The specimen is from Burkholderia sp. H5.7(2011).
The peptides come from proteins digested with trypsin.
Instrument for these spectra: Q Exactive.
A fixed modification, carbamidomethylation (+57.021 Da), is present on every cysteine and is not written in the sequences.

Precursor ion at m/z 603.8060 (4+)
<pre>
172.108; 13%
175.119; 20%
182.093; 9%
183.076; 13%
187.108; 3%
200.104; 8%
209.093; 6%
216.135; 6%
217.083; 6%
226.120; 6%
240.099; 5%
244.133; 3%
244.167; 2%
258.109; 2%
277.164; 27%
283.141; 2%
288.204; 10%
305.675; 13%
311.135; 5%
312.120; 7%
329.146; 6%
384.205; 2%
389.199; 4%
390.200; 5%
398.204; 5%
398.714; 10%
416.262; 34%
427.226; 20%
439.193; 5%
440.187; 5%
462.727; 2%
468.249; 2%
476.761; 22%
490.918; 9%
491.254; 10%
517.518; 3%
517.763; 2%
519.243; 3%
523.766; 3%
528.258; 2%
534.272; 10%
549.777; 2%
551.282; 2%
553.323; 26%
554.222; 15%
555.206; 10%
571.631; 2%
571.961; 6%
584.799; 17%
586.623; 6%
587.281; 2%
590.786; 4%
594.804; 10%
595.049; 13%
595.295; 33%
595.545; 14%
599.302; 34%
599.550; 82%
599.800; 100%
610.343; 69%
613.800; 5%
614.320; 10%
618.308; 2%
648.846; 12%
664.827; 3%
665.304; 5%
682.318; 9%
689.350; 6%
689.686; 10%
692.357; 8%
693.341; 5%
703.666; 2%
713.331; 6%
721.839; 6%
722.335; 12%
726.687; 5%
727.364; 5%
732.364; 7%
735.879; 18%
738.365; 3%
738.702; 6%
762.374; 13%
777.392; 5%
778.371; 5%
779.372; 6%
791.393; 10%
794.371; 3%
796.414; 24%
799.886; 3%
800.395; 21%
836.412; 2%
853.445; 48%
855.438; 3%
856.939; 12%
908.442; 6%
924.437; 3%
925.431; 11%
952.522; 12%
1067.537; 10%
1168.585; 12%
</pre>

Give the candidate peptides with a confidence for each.
QAEQDKLESSKTDVGWGHQIR 99%

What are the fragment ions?
172.108 a2
175.119 y1
182.093 b2-H2O
183.076 b2-NH3
200.104 b2
216.135 SK internal
217.083 ES internal
240.099 EQ-H2O internal
258.109 EQ internal
277.164 y4 2+
288.204 y2
305.675 y5 2+
311.135 b3-H2O
312.120 b3-NH3
329.146 b3
390.200 y10 3+
398.204 b7-H2O 2+
398.714 y6 2+
416.262 y3
427.226 y7 2+
439.193 b4-H2O
462.727 b8-H2O 2+
468.249 y8-NH3 2+
476.761 y8 2+
490.918 y13 3+
491.254 y13 3+ isotope
534.272 y9 2+
553.323 y4
554.222 b5-H2O
555.206 b5-NH3
571.631 y15 3+
584.799 y10 2+
599.302 prec-H2O 4+
599.550 prec-NH3 4+
599.800 prec-NH3 4+ isotope
610.343 y5
613.800 b11-H2O 2+
614.320 y16 3+
648.846 y11 2+
664.827 b12-NH3 2+
682.318 b6-H2O
692.357 y12 2+
721.839 b13-H2O 2+
722.335 b13-NH3 2+
727.364 y13-NH3 2+
735.879 y13 2+
738.365 y19 3+
738.702 y19 3+ isotope
791.393 y14-H2O 2+
796.414 y6
799.886 b15-H2O 2+
800.395 y14 2+
836.412 y7-NH3
853.445 y7
856.939 y15 2+
924.437 b8-H2O
925.431 b8-NH3
952.522 y8
1067.537 y9
1168.585 y10

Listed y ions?
y1, y2, y3, y4, y5, y6, y7, y8, y9, y10, y11, y12, y13, y14, y15, y16 and y19.